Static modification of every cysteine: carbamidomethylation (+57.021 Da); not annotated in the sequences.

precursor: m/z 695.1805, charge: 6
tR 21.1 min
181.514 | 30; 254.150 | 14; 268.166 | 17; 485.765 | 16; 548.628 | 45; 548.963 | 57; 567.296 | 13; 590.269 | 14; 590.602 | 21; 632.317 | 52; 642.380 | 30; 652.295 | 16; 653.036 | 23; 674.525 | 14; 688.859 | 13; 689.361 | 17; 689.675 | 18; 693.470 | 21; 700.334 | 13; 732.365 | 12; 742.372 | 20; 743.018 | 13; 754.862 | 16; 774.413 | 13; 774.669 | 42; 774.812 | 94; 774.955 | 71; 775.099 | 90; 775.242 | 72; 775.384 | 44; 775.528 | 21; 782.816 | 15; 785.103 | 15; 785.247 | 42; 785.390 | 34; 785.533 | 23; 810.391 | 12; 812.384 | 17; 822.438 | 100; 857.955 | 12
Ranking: {"IIHQHGGQVYMDGANM[Oxidation]NAQVGLTAPGLIGADVCHLNLHK": 0.40, "IIHQHGGQVYM[Oxidation]DGANMNAQVGLTAPGLIGADVCHLNLHK": 0.20, "none of these": 0.40}
Peak labels for the first candidate:
181.514 | 30 (?); 254.150 | 14 (?); 268.166 | 17 (int(PGL)); 485.765 | 16 (b9++); 548.628 | 45 (y15+++); 548.963 | 57 (y15+++ isotope); 567.296 | 13 (b10++); 590.269 | 14 (b16+++); 590.602 | 21 (b16+++ isotope); 632.317 | 52 (y11++); 642.380 | 30 (?); 652.295 | 16 (?); 653.036 | 23 (?); 674.525 | 14 (?); 688.859 | 13 (y12++); 689.361 | 17 (y12++ isotope); 689.675 | 18 (?); 693.470 | 21 (?); 700.334 | 13 (?); 732.365 | 12 (?); 742.372 | 20 (?); 743.018 | 13 (?); 754.862 | 16 (?); 774.413 | 13 (?); 774.669 | 42 (?); 774.812 | 94 (?); 774.955 | 71 (?); 775.099 | 90 (?); 775.242 | 72 (?); 775.384 | 44 (?); 775.528 | 21 (?); 782.816 | 15 (?); 785.103 | 15 (?); 785.247 | 42 (?); 785.390 | 34 (?); 785.533 | 23 (?); 810.391 | 12 (?); 812.384 | 17 (?); 822.438 | 100 (y15++); 857.955 | 12 (y16++)

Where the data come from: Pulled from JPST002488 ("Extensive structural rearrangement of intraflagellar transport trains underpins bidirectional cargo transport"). The sample is from Chlamydomonas reinhardtii. Experimental condition: strain: CC-4422 (dhc1b-3, mt+); genotype: dhc1b-3 temperature-sensitive dynein-2 heavy chain mutant; material: cilia; treatment: 34 °C for 10 hours, in situ DSSO cross-linking; medium: Tris-acetate-phosphate (TAP); extract: DSSO cross-linked peptides, size exclusion chromatography fraction; fraction: SEC B2. Digestion was done with trypsin. Data acquired on Orbitrap Eclipse.